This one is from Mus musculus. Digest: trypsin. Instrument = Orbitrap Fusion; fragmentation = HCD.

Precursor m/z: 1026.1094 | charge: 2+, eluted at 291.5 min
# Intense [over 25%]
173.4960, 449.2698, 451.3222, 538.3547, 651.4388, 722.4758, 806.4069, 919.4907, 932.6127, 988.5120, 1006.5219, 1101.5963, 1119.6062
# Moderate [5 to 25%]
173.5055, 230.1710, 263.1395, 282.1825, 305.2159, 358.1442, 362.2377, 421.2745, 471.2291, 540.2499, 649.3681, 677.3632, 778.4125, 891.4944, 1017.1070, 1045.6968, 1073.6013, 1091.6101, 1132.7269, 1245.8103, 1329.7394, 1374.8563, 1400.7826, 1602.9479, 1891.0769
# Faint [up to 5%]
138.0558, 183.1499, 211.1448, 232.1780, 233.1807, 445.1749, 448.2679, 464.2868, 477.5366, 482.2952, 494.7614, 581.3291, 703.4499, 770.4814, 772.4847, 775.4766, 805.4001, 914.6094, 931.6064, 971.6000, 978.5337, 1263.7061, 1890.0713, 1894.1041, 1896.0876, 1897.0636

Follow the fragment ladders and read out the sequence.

The precursor, m/z 1026.1094 with charge state 2+, has neutral mass 2050.204 Da.

Stepping through the y ions from the C-terminus, beginning from water plus a proton (19.018):
y1 451.3222: +432.3044 = K(+304.21)
y2 538.3547: +87.0325 = S
y3 651.4388: +113.0841 = L/I
y4 722.4758: +71.0370 = A
y6 932.6127: +210.1369 = a gap that could be L/I + P
y7 1045.6968: +113.0841 = L/I
y8 1132.7269: +87.0301 = S
y9 1245.8103: +113.0834 = L/I
y10 1374.8563: +129.0460 = E
y12 1602.9479: +228.0916 = a gap that could be D + L/I, or E + V, or M + P, or N + N
The last y ion falls 448.26 short of MH+, which corresponds to a gap that could be G + S, after taking off the terminal +304.21

The b ladder begins at 1.007 (a proton) and is read from the N-terminus:
b1 362.2377: +361.2304 = G with the terminal +304.21
b2 449.2698: +87.0321 = S
b4 677.3632: +228.0934 = a gap that could be D + L/I, or E + V, or M + P, or N + N
b5 806.4069: +129.0437 = E
b6 919.4907: +113.0838 = L/I
b7 1006.5219: +87.0312 = S
b8 1119.6062: +113.0843 = L/I
b10 1329.7394: +210.1332 = a gap that could be L/I + P
b11 1400.7826: +71.0432 = A
MH+ less water exceeds the last b ion by 632.42, corresponding to residues not identified by this step

So far the sequence reads (tmtpro)-GS[228.0934 Da]ELSL[210.1332 Da]ALSK(tmtpro), with masses in place of the unread parts. I and L are not distinguished.

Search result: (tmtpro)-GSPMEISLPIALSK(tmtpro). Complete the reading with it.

228.0934 Da is PM, whose residues add up to 228.093.
210.1332 Da is PI, whose residues add up to 210.137.
Total: 2050.199 Da calculated, 2050.204 Da from the precursor.

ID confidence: near certain
Assigned peaks: 932.6127 [y6], 806.4069 [b5], 1006.5219 [b7], 1119.6062 [b8], 1101.5963 [b8-H2O], 449.2698 [b2], 919.4907 [b6], 538.3547 [y2], 722.4758 [y4], 988.5120 [b7-H2O], 651.4388 [y3], 451.3222 [y1], 1132.7269 [y8], 362.2377 [b1], 421.2745 [a2], 1045.6968 [y7], 1091.6101 [a8], 305.2159 [tag ion], 778.4125 [a5], 677.3632 [b4], 1329.7394 [b10], 282.1825 [internal-PIA], 1245.8103 [y9], 1400.7826 [b11], 358.1442 [internal-PME], 1602.9479 [y12], 891.4944 [a6], 1017.1070 [precursor-H2O++], 471.2291 [internal-PMEI], 649.3681 [a4], 1374.8563 [y10], 914.6094 [y6-H2O], 978.5337 [a7], 211.1448 [internal-LP], 482.2952 [internal-PIALS], 445.1749 [internal-SPME], 183.1499 [internal-LP-CO]